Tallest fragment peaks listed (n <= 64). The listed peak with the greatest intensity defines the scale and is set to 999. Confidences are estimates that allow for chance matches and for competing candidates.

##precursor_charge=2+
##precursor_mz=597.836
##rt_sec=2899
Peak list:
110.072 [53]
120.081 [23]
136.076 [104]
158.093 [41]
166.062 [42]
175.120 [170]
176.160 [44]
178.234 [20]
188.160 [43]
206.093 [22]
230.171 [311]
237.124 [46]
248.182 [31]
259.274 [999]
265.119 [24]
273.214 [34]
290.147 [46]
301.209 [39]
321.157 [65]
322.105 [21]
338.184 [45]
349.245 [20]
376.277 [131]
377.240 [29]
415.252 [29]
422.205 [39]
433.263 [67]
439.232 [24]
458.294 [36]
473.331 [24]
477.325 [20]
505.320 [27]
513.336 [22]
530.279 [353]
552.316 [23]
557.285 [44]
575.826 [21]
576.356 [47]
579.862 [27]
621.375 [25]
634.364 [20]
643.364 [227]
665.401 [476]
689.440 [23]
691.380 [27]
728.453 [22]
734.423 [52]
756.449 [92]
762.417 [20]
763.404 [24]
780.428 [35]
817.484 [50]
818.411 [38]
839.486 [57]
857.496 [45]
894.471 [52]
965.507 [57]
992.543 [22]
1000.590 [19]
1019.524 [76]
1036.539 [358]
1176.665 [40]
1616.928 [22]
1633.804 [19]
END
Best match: [TMT6plex]-AGGN[Deamidated]LLTYR [secure]
Modifications: a TMT 6/10/11-plex tag on the N-terminus and deamidation on N4 | Formula: C50[13C]4H88N13[15N]O16 | Monoisotopic mass: 1193.6607 Da | Explained intensity: 46% | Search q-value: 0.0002 | From protein: Surfactin synthase subunit 2 (srfAB, Q04747) | Position in protein: 1517-1525 | Residues the ladder does not order: none
Fragment annotation: {"y(5)": 665.40, "b(4)": 530.28, "tag ion": 230.17, "b(5)": 643.36, "y(1)": 175.12, "Imm-Y": 136.08, "b(6)": 756.45, "y(2)-NH3": 321.16, "b(7)-H2O": 839.49, "y(8)": 894.47, "y(2)": 338.18, "b(7)": 857.50, "y(1)-NH3": 158.09, "b(1)": 301.21, "y(3)-NH3": 422.21, "y(6)": 780.43, "a(1)": 273.21, "b(3)": 415.25, "y(6)-NH3": 763.40, "y(3)": 439.23, "y(4)": 552.32, "a(6)": 728.45, "y(6)-H2O": 762.42}

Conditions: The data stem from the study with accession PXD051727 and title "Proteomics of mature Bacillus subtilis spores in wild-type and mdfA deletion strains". Sample: Bacillus subtilis PY79. Experimental condition: strain: PY79; material: mature spores; extract: high pH reversed-phase peptide fraction; fraction: 3. The protease used was trypsin. Spectra from Orbitrap Fusion.